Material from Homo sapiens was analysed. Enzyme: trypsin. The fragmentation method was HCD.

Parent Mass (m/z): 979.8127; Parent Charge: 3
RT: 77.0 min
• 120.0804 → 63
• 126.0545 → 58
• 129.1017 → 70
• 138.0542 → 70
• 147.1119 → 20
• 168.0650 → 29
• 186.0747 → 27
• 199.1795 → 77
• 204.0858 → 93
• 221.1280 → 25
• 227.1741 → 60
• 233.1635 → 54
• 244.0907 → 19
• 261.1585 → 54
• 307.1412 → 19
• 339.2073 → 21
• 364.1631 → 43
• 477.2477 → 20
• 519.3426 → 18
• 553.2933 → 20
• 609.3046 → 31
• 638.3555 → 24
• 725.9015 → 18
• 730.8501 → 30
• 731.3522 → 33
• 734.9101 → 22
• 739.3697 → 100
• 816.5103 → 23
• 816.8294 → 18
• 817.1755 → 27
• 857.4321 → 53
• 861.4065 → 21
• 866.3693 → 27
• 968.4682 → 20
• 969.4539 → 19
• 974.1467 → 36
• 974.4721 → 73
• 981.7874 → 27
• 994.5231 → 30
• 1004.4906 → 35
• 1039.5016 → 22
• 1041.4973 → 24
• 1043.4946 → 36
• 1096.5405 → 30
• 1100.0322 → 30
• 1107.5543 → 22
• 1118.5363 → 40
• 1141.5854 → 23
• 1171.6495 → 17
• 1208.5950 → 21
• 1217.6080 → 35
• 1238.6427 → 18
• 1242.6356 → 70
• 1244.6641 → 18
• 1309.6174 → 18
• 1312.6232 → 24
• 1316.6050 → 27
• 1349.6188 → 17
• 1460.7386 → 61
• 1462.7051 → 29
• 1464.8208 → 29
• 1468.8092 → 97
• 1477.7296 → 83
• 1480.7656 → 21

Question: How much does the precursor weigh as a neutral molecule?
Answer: (m/z − 1.00728) × 3 = 2936.416 Da.

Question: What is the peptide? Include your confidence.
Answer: KINNNC[+57.0215]IFNVNEPATTKLEEMLGC[+57.0215]K
How sure: near certain, 99%
Also possible: none in contention

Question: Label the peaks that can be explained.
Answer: 120.0804 is immonium F, 129.1017 is y1-H2O, 147.1119 is y1, 307.1412 is y2, 364.1631 is y3, 477.2477 is y4, 609.3046 is b10²⁺, 730.8501 is b12²⁺, 731.3522 is b12²⁺ 13C, 739.3697 is y13²⁺, 857.4321 is b7, 861.4065 is y22³⁺, 866.3693 is y7, 1004.4906 is b8, 1107.5543 is y9, 1118.5363 is b9, 1208.5950 is y10, 1217.6080 is b10, 1477.7296 is y13